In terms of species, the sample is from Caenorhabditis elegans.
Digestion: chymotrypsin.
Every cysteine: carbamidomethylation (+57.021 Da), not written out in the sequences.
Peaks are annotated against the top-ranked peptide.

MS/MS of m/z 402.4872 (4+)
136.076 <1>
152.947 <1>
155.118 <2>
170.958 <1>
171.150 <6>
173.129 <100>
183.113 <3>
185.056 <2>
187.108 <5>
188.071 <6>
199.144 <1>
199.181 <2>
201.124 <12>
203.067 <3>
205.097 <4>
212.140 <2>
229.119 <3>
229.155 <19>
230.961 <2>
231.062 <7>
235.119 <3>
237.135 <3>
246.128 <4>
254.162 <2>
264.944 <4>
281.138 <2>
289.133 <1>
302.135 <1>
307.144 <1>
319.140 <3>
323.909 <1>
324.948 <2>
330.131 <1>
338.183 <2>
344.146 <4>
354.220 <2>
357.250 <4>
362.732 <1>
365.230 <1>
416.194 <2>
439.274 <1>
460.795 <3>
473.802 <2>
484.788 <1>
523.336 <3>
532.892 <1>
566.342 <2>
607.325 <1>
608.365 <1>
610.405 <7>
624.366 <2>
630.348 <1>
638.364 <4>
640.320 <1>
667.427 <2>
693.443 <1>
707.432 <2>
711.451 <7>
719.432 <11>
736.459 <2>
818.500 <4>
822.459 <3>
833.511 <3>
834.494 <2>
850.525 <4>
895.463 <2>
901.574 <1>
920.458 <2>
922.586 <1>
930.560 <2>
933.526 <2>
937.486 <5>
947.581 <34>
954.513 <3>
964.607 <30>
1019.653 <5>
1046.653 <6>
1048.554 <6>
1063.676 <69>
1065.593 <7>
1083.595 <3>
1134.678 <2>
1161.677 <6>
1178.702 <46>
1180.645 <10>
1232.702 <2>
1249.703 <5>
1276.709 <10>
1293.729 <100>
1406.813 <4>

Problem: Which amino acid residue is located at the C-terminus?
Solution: It is leucine or isoleucine (L/I).

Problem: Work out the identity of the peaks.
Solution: y2 229.16, y3 357.25, y5 610.41, y6 711.45, y8 964.61, y9 1063.68, y10 1178.70, y11 1293.73, y12 1406.81, b2 201.12, y6-H2O 693.44, y7-NH3 850.53, y8-NH3 947.58, y8-H2O(2+) 473.80, y9-NH3 1046.65, y9-H2O(2+) 523.34, y10-NH3 1161.68, y11-NH3 1276.71, y11-H2O(2+) 638.36, b2-H2O 183.11, a2 173.13, internal DD-CO 203.07, internal ID 229.12, internal DD 231.06, internal PR 254.16, internal DDV 330.13, internal IDD 344.15, internal PRTPR 608.37, internal PRTPRK 736.46

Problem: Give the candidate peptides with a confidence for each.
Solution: SIIDDVPRTPRKPL
Match confidence: 99%

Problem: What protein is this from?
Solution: Mitochondrial scaffolding protein 1 (mics-1, Q22638), residues 217 to 230.